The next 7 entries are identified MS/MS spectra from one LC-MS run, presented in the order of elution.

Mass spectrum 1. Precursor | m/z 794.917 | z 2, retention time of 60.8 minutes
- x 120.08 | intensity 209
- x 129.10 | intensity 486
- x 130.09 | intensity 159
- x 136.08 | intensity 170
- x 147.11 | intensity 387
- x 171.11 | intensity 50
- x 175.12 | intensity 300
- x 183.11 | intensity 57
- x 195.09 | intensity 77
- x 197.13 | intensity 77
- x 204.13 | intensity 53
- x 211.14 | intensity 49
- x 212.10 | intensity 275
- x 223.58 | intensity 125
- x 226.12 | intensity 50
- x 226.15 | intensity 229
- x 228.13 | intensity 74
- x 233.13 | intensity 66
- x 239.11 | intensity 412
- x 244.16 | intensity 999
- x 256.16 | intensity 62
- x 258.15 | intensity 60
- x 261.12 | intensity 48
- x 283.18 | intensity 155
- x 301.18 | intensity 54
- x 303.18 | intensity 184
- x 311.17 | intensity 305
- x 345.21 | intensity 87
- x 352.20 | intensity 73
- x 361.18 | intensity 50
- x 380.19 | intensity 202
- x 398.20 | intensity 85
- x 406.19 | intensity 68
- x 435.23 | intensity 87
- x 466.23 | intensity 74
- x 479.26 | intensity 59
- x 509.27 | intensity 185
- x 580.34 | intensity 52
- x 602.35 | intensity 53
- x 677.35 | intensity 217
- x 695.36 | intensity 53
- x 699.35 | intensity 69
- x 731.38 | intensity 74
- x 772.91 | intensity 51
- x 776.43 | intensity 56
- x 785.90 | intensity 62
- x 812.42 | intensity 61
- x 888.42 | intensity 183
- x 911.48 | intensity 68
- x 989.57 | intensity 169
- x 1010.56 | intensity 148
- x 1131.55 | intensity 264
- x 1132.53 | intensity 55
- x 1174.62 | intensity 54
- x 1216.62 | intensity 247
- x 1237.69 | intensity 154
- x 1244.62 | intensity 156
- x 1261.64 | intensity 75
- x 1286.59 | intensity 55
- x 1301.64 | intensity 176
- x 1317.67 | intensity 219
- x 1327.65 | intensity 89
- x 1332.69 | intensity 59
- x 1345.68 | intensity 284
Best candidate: ADRDISMVVSGLTPK
Estimated confidence: fairly confident, 90%
Other candidates: none
Modifications: none
Monoisotopic mass: 1587.8290 Da
Bond coverage: 6 of 14
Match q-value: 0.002
Peak identities:
| m/z | ion |
|---|---|
| 129.10 | y_1-H2O |
| 130.09 | y_1-NH3 |
| 147.11 | y_1 |
| 226.15 | y_2-H2O |
| 244.16 | y_2 |
| 258.15 | int. SGL |
| 345.21 | y_3 |
| 602.35 | y_6 |
| 785.90 | precursor-H2O++ |
| 888.42 | b_8 |
| 1131.55 | b_11 |
| 1244.62 | b_12 |
| 1327.65 | b_13-H2O |
| 1345.68 | b_13 |

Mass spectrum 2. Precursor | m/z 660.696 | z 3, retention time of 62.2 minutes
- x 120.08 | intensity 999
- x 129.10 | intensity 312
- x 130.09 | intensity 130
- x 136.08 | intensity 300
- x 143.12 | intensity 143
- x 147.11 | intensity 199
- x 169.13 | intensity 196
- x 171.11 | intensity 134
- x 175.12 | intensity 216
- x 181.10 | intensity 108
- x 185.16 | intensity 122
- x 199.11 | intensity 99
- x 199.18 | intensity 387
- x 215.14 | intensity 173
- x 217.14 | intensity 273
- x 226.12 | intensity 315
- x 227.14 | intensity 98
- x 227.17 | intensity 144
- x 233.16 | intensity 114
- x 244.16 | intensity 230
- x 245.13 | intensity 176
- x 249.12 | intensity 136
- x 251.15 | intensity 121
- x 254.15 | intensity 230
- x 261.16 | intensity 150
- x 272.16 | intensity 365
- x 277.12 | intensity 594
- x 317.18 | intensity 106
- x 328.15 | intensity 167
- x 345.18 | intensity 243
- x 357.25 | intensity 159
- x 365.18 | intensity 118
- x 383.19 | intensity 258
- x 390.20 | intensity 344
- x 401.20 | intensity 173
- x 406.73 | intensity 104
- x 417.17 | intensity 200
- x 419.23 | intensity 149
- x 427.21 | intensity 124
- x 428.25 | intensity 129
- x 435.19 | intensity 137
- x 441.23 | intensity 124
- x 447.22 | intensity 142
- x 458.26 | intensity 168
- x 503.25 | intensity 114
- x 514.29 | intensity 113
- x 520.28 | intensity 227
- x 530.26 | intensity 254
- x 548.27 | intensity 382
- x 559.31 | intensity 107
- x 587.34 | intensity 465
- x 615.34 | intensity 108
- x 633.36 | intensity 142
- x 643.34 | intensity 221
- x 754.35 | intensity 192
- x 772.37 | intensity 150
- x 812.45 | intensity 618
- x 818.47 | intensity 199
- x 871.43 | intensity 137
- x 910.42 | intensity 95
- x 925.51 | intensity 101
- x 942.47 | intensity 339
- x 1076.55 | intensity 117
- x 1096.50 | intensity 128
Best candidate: IHTSTMTVAILPQPTEIK
Estimated confidence: fairly confident, 90%
Other candidates: none
Modifications: none
Monoisotopic mass: 1979.0761 Da
Bond coverage: 7 of 17
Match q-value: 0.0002
Peak identities:
| m/z | ion |
|---|---|
| 129.10 | y_1-H2O |
| 130.09 | y_1-NH3 |
| 147.11 | y_1 |
| 251.15 | b_2 |
| 254.15 | int. TVA-H2O |
| 272.16 | int. TVA |
| 328.15 | int. PTE |
| 406.73 | y_7++ |
| 427.21 | b_8-H2O++ |
| 441.23 | int. PTEI |
| 587.34 | y_5 |
| 754.35 | b_7-H2O |
| 772.37 | b_7 |
| 812.45 | y_7 |
| 871.43 | b_8 |
| 942.47 | b_9 |

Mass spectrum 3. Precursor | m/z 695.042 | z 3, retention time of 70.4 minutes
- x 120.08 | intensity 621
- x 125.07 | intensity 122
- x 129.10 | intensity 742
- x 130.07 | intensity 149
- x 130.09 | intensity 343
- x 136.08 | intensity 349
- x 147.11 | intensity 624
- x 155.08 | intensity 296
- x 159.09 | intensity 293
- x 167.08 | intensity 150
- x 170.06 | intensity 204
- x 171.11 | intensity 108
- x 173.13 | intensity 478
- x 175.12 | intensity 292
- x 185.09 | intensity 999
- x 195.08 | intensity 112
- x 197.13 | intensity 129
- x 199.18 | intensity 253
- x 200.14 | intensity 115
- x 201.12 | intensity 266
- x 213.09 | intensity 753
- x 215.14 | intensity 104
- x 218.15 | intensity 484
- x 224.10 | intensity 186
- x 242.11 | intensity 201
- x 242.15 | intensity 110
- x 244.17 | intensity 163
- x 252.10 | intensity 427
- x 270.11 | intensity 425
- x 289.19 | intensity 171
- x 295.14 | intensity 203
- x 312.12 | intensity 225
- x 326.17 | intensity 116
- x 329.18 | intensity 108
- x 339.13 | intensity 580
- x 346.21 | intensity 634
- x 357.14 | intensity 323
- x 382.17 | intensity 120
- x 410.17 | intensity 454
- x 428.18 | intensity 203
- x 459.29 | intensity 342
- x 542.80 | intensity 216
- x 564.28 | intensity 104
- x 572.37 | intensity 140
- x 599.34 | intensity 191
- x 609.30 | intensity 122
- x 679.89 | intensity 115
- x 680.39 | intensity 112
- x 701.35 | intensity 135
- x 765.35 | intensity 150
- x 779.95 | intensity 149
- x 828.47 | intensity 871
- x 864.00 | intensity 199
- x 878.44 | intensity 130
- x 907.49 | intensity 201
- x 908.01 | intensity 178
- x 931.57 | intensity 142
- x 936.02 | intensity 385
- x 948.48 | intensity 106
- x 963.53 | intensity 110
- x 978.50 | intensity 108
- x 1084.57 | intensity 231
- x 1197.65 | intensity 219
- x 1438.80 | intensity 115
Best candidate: DPGSAPSLGDRVPYVIIGAAK
Estimated confidence: confident, 99%
Other candidates: none
Modifications: none
Monoisotopic mass: 2082.1110 Da
Bond coverage: 13 of 20
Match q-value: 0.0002
Peak identities:
| m/z | ion |
|---|---|
| 129.10 | y_1-H2O |
| 130.09 | y_1-NH3 |
| 136.08 | Imm-Y |
| 147.11 | y_1 |
| 155.08 | int. PG |
| 171.11 | int. LG |
| 185.09 | a_2 |
| 195.08 | b_2-H2O |
| 197.13 | int. VP |
| 200.14 | y_2-H2O |
| 201.12 | y_2-NH3 |
| 213.09 | b_2 |
| 218.15 | y_2 |
| 242.11 | a_3 |
| 242.15 | int. IGA |
| 252.10 | b_3-H2O |
| 270.11 | b_3 |
| 289.19 | y_3 |
| 329.18 | y_4-NH3 |
| 339.13 | b_4-H2O |
| 346.21 | y_4 |
| 357.14 | b_4 |
| 410.17 | b_5-H2O |
| 428.18 | b_5 |
| 459.29 | y_5 |
| 572.37 | y_6 |
| 679.89 | y_13++ |
| 779.95 | y_15++ |
| 828.47 | y_16++ |
| 864.00 | y_17++ |
| 931.57 | y_9 |
| 936.02 | y_19++ |

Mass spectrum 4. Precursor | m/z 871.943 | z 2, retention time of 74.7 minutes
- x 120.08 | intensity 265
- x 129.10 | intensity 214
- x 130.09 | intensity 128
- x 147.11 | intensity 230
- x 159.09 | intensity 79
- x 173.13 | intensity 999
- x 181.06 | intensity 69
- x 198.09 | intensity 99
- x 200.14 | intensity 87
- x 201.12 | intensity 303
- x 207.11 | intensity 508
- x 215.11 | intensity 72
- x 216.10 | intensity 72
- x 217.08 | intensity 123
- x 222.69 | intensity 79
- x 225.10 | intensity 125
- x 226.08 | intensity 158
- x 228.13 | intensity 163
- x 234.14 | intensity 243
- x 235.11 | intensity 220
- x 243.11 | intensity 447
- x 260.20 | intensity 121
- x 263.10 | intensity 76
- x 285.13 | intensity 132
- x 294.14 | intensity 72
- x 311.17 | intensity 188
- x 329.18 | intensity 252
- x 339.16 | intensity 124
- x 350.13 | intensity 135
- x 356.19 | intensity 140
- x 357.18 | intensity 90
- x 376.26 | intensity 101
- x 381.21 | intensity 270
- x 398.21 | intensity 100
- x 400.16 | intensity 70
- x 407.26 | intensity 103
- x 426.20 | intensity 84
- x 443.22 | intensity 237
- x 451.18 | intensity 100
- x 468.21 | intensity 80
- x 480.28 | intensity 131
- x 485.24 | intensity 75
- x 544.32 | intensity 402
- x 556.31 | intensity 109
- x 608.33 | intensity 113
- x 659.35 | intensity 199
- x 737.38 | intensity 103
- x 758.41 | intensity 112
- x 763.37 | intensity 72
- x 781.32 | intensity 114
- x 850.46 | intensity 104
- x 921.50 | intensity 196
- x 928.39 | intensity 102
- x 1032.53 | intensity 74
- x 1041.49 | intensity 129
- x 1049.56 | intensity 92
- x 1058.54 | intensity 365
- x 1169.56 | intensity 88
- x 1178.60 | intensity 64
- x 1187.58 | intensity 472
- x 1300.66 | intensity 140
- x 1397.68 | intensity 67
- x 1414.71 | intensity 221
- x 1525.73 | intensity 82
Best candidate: TVQNIEWNVDHFLK
Estimated confidence: confident, 99%
Other candidates: none
Modifications: none
Monoisotopic mass: 1741.8788 Da
Bond coverage: 11 of 13
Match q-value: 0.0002
Peak identities:
| m/z | ion |
|---|---|
| 120.08 | Imm-F |
| 129.10 | y_1-H2O |
| 130.09 | y_1-NH3 |
| 147.11 | y_1 |
| 159.09 | Imm-W |
| 173.13 | a_2 |
| 200.14 | int. VQ-CO |
| 201.12 | b_2 |
| 215.11 | int. QN-CO |
| 228.13 | int. VQ |
| 243.11 | int. QN |
| 260.20 | y_2 |
| 285.13 | int. HF |
| 311.17 | b_3-H2O |
| 329.18 | b_3 |
| 339.16 | int. NIE-H2O |
| 356.19 | int. QNI |
| 357.18 | int. NIE |
| 400.16 | int. DHF |
| 407.26 | y_3 |
| 426.20 | b_4-NH3 |
| 443.22 | b_4 |
| 485.24 | int. QNIE |
| 544.32 | y_4 |
| 556.31 | b_5 |
| 659.35 | y_5 |
| 758.41 | y_6 |
| 763.37 | y_12-NH3++ |
| 1058.54 | y_8 |
| 1169.56 | y_9-H2O |
| 1187.58 | y_9 |
| 1300.66 | y_10 |
| 1397.68 | y_11-NH3 |
| 1414.71 | y_11 |
| 1525.73 | y_12-NH3 |

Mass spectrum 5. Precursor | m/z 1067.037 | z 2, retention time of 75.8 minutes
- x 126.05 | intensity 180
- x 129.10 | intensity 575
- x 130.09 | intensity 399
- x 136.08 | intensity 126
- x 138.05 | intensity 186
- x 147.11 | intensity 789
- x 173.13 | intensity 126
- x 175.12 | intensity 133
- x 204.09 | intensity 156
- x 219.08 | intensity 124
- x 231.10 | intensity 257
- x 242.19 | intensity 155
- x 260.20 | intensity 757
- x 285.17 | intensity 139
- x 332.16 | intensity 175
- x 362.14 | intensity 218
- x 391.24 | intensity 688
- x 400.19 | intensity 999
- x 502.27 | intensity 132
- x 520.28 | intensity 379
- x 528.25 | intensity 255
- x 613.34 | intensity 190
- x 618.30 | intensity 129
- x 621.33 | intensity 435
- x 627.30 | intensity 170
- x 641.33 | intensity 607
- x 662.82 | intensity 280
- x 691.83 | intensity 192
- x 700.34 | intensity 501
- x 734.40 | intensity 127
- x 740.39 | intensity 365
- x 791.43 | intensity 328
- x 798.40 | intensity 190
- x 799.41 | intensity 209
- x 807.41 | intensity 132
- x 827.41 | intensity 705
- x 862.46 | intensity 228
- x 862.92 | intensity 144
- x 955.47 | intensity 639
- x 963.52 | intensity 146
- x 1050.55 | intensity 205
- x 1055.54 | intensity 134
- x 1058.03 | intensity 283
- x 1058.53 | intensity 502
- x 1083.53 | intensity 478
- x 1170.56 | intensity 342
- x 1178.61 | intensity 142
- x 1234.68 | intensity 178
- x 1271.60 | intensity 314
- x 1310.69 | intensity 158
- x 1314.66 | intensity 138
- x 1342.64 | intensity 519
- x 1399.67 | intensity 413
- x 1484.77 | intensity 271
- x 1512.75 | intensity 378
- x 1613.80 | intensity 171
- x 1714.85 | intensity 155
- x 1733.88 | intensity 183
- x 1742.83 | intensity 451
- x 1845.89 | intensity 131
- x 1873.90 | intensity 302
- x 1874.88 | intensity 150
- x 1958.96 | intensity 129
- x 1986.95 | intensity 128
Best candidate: RQDQLWQQSTAGLTEMLK
Estimated confidence: confident, 99%
Other candidates: none
Modifications: none
Monoisotopic mass: 2132.0684 Da
Bond coverage: 16 of 17
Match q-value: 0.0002
Peak identities:
| m/z | ion |
|---|---|
| 129.10 | y_1-H2O |
| 130.09 | y_1-NH3 |
| 147.11 | y_1 |
| 231.10 | int. TE |
| 242.19 | y_2-H2O |
| 260.20 | y_2 |
| 285.17 | b_2 |
| 362.14 | int. TEM |
| 391.24 | y_3 |
| 400.19 | b_3 |
| 502.27 | y_4-H2O |
| 520.28 | y_4 |
| 528.25 | b_4 |
| 613.34 | a_5 |
| 621.33 | y_5 |
| 627.30 | b_10-H2O++ |
| 641.33 | b_5 |
| 662.82 | b_11-H2O++ |
| 691.83 | b_12-NH3++ |
| 700.34 | b_12++ |
| 734.40 | y_6 |
| 791.43 | y_7 |
| 798.40 | b_14-H2O++ |
| 807.41 | b_14++ |
| 827.41 | b_6 |
| 862.46 | y_8 |
| 862.92 | b_15-H2O++ |
| 955.47 | b_7 |
| 963.52 | y_9 |
| 1050.55 | y_10 |
| 1058.03 | precursor-H2O++ |
| 1058.53 | precursor-NH3++ |
| 1083.53 | b_8 |
| 1170.56 | b_9 |
| 1178.61 | y_11 |
| 1271.60 | b_10 |
| 1342.64 | b_11 |
| 1399.67 | b_12 |
| 1512.75 | b_13 |
| 1613.80 | b_14 |
| 1714.85 | a_15 |
| 1733.88 | y_15 |
| 1742.83 | b_15 |
| 1845.89 | a_16 |
| 1873.90 | b_16 |
| 1958.96 | y_17-H2O |
| 1986.95 | b_17 |

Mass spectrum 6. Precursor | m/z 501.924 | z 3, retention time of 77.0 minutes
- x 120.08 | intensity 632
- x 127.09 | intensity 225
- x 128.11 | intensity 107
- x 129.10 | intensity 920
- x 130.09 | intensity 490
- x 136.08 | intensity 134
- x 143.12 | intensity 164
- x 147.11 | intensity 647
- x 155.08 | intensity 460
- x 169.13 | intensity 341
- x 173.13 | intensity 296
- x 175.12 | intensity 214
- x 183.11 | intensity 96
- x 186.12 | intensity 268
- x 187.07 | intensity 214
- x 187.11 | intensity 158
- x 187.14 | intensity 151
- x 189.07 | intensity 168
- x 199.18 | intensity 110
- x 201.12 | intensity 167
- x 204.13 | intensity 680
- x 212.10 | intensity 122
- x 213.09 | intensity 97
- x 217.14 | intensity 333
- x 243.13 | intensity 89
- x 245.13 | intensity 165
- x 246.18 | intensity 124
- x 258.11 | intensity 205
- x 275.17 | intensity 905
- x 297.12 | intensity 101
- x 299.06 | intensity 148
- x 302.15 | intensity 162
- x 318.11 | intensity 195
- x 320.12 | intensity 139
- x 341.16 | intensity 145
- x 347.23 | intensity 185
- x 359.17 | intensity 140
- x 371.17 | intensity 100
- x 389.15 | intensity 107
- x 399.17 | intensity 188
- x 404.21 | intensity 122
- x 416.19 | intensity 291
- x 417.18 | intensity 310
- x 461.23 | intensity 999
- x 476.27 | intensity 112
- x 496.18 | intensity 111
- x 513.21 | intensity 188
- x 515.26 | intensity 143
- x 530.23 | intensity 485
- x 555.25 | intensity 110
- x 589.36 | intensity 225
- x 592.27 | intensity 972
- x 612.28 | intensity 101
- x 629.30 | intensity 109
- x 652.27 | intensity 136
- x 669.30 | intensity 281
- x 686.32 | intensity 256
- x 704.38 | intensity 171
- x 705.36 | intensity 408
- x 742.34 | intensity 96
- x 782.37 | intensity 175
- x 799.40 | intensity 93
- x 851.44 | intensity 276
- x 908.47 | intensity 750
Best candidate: NPFGNVGLLMGEAGK
Estimated confidence: confident, 99%
Other candidates: none
Modifications: none
Monoisotopic mass: 1502.7551 Da
Bond coverage: 13 of 14
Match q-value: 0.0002
Peak identities:
| m/z | ion |
|---|---|
| 120.08 | Imm-F |
| 129.10 | y_1-H2O |
| 130.09 | y_1-NH3 |
| 147.11 | y_1 |
| 186.12 | y_2-H2O |
| 187.07 | int. GE |
| 187.11 | y_2-NH3 |
| 189.07 | int. MG |
| 204.13 | y_2 |
| 212.10 | b_2 |
| 217.14 | int. PF-CO |
| 245.13 | int. PF |
| 258.11 | int. GEA |
| 275.17 | y_3 |
| 302.15 | int. PFG |
| 318.11 | int. MGE |
| 341.16 | b_3-H2O |
| 359.17 | b_3 |
| 389.15 | int. MGEA |
| 399.17 | b_4-NH3 |
| 404.21 | y_4 |
| 416.19 | b_4 |
| 461.23 | y_5 |
| 513.21 | b_5-NH3 |
| 515.26 | int. PFGNV |
| 530.23 | b_5 |
| 592.27 | y_6 |
| 612.28 | b_6-NH3 |
| 629.30 | b_6 |
| 669.30 | b_7-NH3 |
| 686.32 | b_7 |
| 705.36 | y_7 |
| 799.40 | b_8 |

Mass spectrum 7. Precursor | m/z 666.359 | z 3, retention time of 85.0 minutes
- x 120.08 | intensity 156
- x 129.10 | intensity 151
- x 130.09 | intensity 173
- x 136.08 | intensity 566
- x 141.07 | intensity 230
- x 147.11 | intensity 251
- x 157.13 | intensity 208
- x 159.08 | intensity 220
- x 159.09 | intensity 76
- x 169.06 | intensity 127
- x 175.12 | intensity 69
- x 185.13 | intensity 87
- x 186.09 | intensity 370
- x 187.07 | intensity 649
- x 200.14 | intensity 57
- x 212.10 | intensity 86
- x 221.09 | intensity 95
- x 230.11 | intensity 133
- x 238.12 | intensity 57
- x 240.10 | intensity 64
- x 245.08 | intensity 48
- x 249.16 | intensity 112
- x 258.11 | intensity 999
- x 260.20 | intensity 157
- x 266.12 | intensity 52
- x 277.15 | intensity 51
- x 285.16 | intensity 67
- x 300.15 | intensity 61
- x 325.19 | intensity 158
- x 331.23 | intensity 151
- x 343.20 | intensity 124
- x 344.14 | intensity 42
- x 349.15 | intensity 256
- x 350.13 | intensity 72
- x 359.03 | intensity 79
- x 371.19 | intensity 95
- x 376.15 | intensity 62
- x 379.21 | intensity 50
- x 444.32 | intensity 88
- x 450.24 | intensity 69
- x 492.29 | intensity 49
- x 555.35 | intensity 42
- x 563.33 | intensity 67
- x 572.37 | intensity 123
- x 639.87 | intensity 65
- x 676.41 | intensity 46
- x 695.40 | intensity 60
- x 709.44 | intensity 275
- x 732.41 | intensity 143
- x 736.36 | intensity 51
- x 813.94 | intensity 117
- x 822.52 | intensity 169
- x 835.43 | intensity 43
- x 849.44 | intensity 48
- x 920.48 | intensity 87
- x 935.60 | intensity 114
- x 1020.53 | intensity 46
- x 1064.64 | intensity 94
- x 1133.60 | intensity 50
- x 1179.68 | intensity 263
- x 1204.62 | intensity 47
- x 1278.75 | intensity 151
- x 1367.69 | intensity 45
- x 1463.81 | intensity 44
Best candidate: ADALYGQVDELLHQLALK
Estimated confidence: confident, 99%
Other candidates: none
Modifications: none
Monoisotopic mass: 1996.0629 Da
Bond coverage: 15 of 17
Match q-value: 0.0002
Peak identities:
| m/z | ion |
|---|---|
| 129.10 | y_1-H2O |
| 130.09 | y_1-NH3 |
| 136.08 | Imm-Y |
| 147.11 | y_1 |
| 157.13 | int. AL-CO |
| 159.08 | a_2 |
| 169.06 | b_2-H2O |
| 185.13 | int. AL |
| 186.09 | int. GQ |
| 187.07 | b_2 |
| 221.09 | int. YG |
| 230.11 | a_3 |
| 240.10 | b_3-H2O |
| 245.08 | int. DE |
| 249.16 | int. LY-CO |
| 258.11 | b_3 |
| 260.20 | y_2 |
| 266.12 | int. HQ |
| 277.15 | int. LY |
| 285.16 | int. GQV |
| 300.15 | int. DAL |
| 331.23 | y_3 |
| 343.20 | a_4 |
| 344.14 | int. VDE |
| 349.15 | int. YGQ |
| 371.19 | b_4 |
| 379.21 | int. LHQ |
| 444.32 | y_4 |
| 450.24 | int. HQLA |
| 492.29 | int. LLHQ |
| 555.35 | y_5-NH3 |
| 572.37 | y_5 |
| 639.87 | y_11++ |
| 695.40 | y_12-NH3++ |
| 709.44 | y_6 |
| 732.41 | y_13++ |
| 813.94 | y_14++ |
| 822.52 | y_7 |
| 935.60 | y_8 |
| 1064.64 | y_9 |
| 1179.68 | y_10 |
| 1278.75 | y_11 |
| 1463.81 | y_13 |

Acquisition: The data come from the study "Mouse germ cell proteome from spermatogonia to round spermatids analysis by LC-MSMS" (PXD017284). Organism: Mus musculus. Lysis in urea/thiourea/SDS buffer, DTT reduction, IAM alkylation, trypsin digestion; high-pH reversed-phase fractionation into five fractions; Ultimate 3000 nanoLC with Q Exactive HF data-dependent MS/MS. Sample details: material: male germ cells; fraction: fraction 4. Proteins were subjected to digestion with trypsin. Fragmentation by HCD; spectra measured on Q Exactive HF.